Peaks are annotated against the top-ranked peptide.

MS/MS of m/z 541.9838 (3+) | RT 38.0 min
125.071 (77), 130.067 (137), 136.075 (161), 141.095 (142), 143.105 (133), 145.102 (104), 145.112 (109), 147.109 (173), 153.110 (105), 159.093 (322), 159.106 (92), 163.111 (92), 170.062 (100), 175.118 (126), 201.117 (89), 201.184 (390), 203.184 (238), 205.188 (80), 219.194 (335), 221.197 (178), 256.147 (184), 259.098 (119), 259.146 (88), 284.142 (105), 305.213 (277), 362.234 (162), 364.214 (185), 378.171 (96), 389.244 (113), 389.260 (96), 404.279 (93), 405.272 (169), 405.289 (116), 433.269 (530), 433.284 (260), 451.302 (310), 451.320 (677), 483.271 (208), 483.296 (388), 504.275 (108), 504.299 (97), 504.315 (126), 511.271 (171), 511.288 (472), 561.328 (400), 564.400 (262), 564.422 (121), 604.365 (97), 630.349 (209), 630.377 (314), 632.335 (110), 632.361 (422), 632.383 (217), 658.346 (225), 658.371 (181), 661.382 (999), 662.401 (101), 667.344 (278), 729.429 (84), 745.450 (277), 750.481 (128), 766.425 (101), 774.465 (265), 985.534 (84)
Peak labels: immonium Y at 136.075, y1 at 175.118, tag ion at 305.213, b1 at 362.234, y3 at 389.244, a2 at 405.272, b2 at 433.269, y4 at 504.275, b4 at 561.328, b5 at 632.361, y5 at 667.344, b6 at 745.450
Assignment: (itraq8)-GAAGALLVYDITR, 0.99
Elemental formula: C66[13C]7H122N19[15N]O21
Monoisotopic mass: 1622.9299 Da
Explained intensity: 23%
Precursor neutral mass: 1622.930 Da
Order taken from the database: A3-G4, L7-V8, I11-T12

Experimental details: Sample species: Arachis hypogaea. Digestion protease: trypsin. For these measurements the instrument was TripleTOF 5600.